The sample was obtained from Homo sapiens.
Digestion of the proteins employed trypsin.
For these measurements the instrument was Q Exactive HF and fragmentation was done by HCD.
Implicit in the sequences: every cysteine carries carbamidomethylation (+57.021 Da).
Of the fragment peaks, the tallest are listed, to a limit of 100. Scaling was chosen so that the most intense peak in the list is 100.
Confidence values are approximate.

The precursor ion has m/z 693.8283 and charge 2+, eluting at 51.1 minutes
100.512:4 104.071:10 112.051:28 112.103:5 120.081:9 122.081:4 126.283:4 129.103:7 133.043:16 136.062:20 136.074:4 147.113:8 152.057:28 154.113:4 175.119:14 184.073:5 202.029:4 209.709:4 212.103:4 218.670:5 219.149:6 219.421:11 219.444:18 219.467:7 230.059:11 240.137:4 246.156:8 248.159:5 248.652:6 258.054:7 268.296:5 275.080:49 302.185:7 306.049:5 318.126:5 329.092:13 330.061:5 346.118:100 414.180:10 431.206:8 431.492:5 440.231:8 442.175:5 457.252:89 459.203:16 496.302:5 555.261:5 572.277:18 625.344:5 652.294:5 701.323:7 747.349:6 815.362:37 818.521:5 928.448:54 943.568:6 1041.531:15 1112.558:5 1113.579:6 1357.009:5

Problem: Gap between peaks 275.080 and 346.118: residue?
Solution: Spacing 71.038 -> alanine (A), residue mass 71.037.

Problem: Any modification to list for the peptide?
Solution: Modifications to report: none.

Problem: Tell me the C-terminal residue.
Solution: That is arginine (R).

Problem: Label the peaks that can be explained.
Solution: a1 (133.043) | y1 (175.119) | PN internal (212.103) | y2 (246.156) | b2-NH3 (258.054) | b2 (275.080) | a3 (318.126) | b3-NH3 (329.092) | b3 (346.118) | a4 (431.206) | b4-NH3 (442.175) | y4 (457.252) | b4 (459.203) | b5-NH3 (555.261) | y6 (701.323) | y8 (928.448) | y9 (1041.531) | y10 (1112.558)

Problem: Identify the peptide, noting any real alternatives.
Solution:
1. CNAIINEDPNAR (0.99)